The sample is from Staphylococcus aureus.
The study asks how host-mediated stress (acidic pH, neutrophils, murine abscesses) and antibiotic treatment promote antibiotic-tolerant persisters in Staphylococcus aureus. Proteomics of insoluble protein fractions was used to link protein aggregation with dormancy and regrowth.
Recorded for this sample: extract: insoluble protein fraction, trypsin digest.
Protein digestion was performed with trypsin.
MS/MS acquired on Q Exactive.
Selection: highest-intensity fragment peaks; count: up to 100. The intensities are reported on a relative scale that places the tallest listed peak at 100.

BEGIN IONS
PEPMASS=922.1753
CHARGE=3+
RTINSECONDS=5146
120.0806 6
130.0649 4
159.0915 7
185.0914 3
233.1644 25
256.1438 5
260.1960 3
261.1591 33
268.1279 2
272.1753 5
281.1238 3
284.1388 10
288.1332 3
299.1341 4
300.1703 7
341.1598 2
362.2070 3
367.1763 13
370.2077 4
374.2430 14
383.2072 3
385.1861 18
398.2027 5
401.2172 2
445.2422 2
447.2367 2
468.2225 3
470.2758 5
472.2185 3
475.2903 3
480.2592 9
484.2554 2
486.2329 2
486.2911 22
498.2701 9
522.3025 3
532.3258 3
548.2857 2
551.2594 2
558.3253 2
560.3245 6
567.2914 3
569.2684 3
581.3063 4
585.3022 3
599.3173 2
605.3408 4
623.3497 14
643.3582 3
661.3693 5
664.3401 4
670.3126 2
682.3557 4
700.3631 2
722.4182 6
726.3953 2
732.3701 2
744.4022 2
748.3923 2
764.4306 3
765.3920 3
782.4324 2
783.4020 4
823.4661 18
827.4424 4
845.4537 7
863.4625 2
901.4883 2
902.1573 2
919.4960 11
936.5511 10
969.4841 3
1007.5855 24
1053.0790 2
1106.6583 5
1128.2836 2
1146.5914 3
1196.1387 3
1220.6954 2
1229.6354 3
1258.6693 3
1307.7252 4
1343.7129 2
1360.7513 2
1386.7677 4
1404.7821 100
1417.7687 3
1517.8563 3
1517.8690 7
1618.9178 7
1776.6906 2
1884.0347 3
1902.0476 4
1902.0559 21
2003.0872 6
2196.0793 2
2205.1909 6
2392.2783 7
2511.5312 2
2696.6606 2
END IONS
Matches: {"FIIWTTTPWTIPSNVAITVHPELK": "99%"}
Chemical formula: C133H202N30O34; Monoisotopic mass: 2763.5000 Da; Mass error: +1.5 ppm; Backbone bonds with an ion: 19 of 23; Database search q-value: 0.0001; Order not shown by the fragments: F1-I2, P8-W9, P21-E22, L23-K24
Labelled peaks: y13 1404.7821, b2 261.1591, a2 233.1644, y9 1007.5855, y4 486.2911, internal-TPW 385.1861, y7 823.4661, b3 374.2430, y5 623.3497, internal-TPW-H2O 367.1763, internal-PW 284.1388, y8 936.5511, internal-PWTI 498.2701, internal-IW 300.1703, y14 1517.8690, y15 1618.9178, imm(W) 159.0915, b7-H2O 845.4537, imm(F) 120.0806, b4 560.3245, y20 2205.1909, y18 2003.0872, y6 722.4182, internal-PW-CO 256.1438, internal-IW-CO 272.1753, y10 1106.6583, b5 661.3693, internal-PSNV 398.2027, internal-PSN 299.1341, y17 1902.0476, y13-H2O 1386.7677, y12 1307.7252, y5-H2O 605.3408, internal-PWTIPS 682.3557, internal-PS 185.0914, y17-H2O 1884.0347, a4 532.3258, internal-WT 288.1332, b5-H2O 643.3582, y2 260.1960, b9 1146.5914, b10-H2O 1229.6354, internal-IWT-H2O 383.2072, y21 2+ 1196.1387, internal-PSN-H2O 281.1238, b7 863.4625, internal-IWT 401.2172, internal-TTPW 486.2329, b6-H2O 744.4022, y11 1220.6954